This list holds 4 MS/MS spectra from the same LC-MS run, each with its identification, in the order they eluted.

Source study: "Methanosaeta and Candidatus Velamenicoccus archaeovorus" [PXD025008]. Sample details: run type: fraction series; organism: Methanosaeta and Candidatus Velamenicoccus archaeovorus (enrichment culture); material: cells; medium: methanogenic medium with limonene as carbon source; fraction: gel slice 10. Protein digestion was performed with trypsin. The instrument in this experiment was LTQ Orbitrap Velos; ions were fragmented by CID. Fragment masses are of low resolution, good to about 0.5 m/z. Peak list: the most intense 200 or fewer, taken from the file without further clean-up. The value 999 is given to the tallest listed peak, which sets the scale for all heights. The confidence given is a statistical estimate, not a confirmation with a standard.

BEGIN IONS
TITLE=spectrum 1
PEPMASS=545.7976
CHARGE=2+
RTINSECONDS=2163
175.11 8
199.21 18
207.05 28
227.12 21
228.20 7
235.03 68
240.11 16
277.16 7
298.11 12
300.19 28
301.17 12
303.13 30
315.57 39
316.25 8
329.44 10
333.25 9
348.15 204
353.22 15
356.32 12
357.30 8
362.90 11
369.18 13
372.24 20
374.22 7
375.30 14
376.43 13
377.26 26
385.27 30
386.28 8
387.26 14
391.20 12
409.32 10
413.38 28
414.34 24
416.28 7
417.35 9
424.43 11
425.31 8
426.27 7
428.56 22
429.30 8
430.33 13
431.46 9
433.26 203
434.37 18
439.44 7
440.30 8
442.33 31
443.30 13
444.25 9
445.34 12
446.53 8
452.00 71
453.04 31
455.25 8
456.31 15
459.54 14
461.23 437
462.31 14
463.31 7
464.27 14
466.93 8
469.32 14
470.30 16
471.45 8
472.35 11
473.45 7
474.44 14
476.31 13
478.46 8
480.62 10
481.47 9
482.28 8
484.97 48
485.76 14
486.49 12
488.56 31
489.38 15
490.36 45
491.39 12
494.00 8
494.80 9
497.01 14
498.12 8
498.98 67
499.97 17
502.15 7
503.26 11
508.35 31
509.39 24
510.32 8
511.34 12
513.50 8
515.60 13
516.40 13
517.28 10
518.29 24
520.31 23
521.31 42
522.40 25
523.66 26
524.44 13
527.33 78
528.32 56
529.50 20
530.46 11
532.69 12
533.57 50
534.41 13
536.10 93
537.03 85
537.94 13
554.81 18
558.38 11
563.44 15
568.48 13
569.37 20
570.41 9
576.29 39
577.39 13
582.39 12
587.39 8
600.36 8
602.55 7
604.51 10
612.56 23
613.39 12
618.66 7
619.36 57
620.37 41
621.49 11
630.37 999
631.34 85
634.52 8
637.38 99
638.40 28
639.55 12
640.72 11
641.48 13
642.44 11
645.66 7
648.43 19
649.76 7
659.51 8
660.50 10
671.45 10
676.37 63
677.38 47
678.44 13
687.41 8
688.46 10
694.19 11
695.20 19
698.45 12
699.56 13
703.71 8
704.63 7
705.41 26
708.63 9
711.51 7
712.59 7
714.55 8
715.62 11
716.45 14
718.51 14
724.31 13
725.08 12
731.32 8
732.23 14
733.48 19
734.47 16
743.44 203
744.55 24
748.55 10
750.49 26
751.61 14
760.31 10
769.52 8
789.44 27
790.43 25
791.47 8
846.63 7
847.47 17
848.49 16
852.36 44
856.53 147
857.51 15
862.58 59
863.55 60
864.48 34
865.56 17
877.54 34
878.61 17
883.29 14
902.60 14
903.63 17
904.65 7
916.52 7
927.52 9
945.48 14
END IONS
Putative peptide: YAIIPGTAER
Confidence: confident
Explained peaks: a2 (207.05) | b2 (235.03) | b3 (348.15) | a4 (433.26) | b4 (461.23) | b4 isotope (462.31) | y6 (630.37) | y6 isotope (631.34) | y7 (743.44) | y7 isotope (744.55) | y8 (856.53) | y8 isotope (857.51)

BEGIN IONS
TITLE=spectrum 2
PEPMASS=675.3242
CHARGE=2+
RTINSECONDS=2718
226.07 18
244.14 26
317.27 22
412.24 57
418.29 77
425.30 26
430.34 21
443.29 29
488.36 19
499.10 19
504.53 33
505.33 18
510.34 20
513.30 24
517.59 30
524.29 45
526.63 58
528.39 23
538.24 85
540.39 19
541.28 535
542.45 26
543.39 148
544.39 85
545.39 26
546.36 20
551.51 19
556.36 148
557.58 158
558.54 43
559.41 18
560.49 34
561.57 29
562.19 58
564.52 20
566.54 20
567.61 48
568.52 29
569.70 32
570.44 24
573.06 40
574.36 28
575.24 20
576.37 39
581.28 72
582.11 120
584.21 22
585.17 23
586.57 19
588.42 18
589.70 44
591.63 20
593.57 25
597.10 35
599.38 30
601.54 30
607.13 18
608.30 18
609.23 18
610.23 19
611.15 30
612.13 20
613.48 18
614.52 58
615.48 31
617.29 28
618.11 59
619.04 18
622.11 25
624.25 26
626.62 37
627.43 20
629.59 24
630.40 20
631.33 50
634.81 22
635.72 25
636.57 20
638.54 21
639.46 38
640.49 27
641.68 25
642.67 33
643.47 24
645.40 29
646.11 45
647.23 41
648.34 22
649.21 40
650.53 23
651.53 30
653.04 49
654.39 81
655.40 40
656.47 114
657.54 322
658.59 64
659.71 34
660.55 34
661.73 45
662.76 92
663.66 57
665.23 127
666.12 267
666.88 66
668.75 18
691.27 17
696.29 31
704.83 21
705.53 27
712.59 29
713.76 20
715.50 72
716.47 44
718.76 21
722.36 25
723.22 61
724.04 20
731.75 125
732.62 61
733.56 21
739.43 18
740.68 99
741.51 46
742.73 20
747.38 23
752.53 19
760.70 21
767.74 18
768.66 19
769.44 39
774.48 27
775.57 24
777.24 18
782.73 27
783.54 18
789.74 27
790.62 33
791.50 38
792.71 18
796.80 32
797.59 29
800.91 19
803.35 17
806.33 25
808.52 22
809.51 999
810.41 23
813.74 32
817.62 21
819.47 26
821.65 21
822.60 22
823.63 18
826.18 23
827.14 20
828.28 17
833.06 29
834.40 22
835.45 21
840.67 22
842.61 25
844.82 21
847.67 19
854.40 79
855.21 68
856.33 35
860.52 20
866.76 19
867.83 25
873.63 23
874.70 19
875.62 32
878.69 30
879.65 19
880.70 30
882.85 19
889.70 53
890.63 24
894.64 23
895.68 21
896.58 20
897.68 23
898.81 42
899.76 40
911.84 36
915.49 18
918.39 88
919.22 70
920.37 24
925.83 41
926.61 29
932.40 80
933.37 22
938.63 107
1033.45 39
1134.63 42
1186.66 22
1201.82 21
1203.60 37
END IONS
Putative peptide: (-17.03)-QSVNEPMYTGLK
Confidence: confident
Explained peaks: y3 (317.27) | b4 (412.24) | y4 (418.29) | a5 (513.30) | b5-NH3 (524.29) | b5 (541.28) | b5 isotope (542.45) | y5 (581.28) | precursor-H2O++ (666.12) | b7 (769.44) | y7-H2O (791.50) | y7 (809.51) | y7 isotope (810.41) | b8 (932.40) | b8 isotope (933.37) | y8 (938.63) | b9 (1033.45) | b11 (1203.60)

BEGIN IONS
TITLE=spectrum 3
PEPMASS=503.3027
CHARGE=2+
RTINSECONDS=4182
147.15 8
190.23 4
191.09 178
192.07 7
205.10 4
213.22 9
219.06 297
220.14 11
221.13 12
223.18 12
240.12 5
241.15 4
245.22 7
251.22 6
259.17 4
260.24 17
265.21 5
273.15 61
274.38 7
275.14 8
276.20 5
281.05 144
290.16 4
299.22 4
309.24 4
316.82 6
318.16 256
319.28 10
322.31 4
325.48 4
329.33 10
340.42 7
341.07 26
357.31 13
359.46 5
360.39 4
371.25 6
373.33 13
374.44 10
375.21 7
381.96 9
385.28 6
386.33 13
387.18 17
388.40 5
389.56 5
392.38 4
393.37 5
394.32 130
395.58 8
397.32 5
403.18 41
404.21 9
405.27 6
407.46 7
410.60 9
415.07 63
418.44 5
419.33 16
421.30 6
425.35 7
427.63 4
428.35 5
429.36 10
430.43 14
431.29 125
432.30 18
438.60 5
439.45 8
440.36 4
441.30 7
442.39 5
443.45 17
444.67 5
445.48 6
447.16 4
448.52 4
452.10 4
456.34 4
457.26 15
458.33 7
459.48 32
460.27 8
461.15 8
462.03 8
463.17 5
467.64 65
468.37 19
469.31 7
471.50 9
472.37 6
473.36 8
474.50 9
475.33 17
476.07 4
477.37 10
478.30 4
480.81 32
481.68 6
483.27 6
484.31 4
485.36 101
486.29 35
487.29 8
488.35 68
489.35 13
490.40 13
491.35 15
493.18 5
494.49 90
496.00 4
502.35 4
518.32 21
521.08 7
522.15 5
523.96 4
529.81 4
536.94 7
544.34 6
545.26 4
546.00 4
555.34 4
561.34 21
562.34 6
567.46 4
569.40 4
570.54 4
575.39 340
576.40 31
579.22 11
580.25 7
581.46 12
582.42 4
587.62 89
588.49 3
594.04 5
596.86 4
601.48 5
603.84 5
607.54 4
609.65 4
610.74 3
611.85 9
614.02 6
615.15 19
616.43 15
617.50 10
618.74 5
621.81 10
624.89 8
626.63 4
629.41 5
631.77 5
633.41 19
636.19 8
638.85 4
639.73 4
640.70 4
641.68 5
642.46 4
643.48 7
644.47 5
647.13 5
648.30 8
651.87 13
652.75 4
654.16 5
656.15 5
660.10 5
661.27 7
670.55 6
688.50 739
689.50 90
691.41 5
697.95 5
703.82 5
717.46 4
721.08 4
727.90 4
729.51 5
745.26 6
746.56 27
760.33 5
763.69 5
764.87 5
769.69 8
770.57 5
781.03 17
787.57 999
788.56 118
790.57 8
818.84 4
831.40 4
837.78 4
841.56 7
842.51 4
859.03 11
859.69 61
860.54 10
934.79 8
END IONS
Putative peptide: AFVLSDLLK
Confidence: confident
Explained peaks: a2 (191.09) | b2 (219.06) | b3 (318.16) | y7++ (394.32) | b4 (431.29) | b4 isotope (432.30) | y4 (488.35) | y4 isotope (489.35) | precursor-H2O++ (494.49) | b5 (518.32) | y5 (575.39) | y5 isotope (576.40) | y6 (688.50) | y6 isotope (689.50) | b7 (746.56) | y7 (787.57) | y7 isotope (788.56) | b8 (859.69) | b8 isotope (860.54)

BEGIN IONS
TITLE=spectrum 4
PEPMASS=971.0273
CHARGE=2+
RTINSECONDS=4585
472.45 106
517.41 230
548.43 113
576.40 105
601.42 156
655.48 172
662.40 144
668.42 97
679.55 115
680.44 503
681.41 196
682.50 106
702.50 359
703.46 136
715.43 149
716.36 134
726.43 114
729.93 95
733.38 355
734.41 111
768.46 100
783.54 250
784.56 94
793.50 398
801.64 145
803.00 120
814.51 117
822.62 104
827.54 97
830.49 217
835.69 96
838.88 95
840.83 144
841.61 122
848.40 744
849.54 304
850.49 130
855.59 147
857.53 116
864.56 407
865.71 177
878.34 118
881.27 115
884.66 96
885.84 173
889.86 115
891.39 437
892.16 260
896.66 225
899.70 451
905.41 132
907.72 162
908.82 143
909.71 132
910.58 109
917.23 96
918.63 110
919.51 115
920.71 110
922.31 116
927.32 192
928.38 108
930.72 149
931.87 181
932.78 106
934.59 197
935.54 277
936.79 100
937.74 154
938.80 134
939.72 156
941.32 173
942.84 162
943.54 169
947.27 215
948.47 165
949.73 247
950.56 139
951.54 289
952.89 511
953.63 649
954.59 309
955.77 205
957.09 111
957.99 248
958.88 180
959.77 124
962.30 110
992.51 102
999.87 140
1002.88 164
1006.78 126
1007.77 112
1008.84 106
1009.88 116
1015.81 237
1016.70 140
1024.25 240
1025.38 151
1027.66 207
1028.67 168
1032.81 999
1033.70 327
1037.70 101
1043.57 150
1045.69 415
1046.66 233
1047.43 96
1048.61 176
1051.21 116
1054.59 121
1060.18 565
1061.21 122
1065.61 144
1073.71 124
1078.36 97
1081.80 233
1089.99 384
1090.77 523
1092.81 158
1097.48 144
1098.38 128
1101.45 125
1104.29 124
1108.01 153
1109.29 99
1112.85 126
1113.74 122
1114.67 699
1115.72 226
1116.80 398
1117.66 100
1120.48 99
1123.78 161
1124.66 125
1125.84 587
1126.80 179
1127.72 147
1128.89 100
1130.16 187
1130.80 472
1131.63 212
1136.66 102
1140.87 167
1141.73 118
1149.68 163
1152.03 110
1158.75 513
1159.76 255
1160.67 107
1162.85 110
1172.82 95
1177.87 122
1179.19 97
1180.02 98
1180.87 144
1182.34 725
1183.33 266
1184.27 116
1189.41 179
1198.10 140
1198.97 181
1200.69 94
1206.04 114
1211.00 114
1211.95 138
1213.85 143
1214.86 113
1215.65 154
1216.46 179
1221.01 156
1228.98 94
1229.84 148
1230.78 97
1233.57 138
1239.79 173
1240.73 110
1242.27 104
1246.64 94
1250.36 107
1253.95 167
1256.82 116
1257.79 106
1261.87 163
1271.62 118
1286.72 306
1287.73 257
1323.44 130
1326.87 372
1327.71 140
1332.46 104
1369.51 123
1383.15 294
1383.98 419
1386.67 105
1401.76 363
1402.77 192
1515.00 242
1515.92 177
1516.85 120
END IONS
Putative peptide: LEAILDGALDEVTEALLR
Confidence: probable
Explained peaks: y4 (472.45) | y5 (601.42) | b6 (655.48) | y6 (702.50) | y6 isotope (703.46) | b8 (783.54) | b8 isotope (784.56) | y7 (801.64) | b9 (896.66) | y8 (930.72) | precursor-H2O++ (962.30) | y9 (1045.69) | y9 isotope (1046.66) | y10 (1158.75) | y10 isotope (1159.76) | y11 (1229.84) | y11 isotope (1230.78) | b12 (1239.79) | b12 isotope (1240.73) | y12 (1286.72) | y12 isotope (1287.73) | y13 (1401.76) | y13 isotope (1402.77) | y14 (1515.00) | y14 isotope (1515.92)